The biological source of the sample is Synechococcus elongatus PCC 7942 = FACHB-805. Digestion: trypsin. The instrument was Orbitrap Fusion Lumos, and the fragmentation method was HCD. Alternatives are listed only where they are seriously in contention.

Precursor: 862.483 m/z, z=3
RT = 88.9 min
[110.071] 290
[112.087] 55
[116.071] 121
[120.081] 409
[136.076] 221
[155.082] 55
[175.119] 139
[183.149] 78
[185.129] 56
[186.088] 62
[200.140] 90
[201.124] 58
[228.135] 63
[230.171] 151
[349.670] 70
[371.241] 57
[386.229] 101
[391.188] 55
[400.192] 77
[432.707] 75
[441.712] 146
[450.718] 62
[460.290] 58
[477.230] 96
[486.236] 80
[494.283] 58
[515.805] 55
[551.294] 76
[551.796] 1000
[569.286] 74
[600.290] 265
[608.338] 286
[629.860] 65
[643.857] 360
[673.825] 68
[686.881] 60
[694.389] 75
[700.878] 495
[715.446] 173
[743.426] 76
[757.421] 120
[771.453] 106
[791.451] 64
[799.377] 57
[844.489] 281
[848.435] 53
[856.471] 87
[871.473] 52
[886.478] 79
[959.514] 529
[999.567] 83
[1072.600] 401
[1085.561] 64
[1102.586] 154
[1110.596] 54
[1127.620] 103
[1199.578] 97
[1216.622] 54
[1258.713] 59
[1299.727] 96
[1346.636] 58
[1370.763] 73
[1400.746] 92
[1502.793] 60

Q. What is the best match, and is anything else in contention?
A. (+229.16)-RTPGFAGADLANLLN(+0.98)EAAILTAR
Reliability: very strong
Also possible: none

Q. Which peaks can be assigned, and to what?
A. y1 = 175.12 | y4 = 460.29 | y7 = 715.45 | y8 = 844.49 | y9 = 959.51 | y10 = 1072.60 | y12 = 1299.73 | y13 = 1370.76 | b8^2 = 494.28 | b9 = 1102.59 | b9^2 = 551.80 | b10^2 = 608.34 | b11^2 = 643.86 | b12 = 1400.75 | b12^2 = 700.88 | b13^2 = 757.42 | b15^2 = 871.47 | b9-17 = 1085.56 | prec-18^3 = 856.47 | int(PG) = 155.08 | int(LA) = 185.13 | int(AN) = 186.09 | int(NL-28) = 200.14 | int(NL) = 228.14 | immonium R-17 = 112.09 | immonium F = 120.08 | whole tag = 230.17

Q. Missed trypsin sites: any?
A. 1 in total, after R1.

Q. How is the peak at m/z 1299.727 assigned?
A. m/z 1299.727 corresponds to y12, i.e. the last 12 residues (NLLNEAAILTAR), charge 1+.

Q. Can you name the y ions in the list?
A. y1, y4, y7, y8, y9, y10, y12 and y13.